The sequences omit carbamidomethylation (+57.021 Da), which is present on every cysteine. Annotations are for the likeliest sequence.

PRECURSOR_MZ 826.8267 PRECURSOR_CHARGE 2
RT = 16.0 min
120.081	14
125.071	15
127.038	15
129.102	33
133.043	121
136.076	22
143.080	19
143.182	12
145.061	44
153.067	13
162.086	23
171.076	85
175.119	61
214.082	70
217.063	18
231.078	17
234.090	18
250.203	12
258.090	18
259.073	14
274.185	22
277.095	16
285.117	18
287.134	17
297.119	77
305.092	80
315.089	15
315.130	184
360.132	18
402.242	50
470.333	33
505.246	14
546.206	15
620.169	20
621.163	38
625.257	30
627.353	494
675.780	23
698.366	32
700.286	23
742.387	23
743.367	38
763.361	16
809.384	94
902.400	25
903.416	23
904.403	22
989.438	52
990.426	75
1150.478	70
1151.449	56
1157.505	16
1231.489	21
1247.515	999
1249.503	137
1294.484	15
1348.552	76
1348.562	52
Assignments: -
Match: unassigned

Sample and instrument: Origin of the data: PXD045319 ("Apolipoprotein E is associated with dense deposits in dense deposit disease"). The sample material stems from Homo sapiens. Recorded for this sample: material: laser-microdissected glomeruli (FFPE kidney biopsy). For digestion, trypsin was used.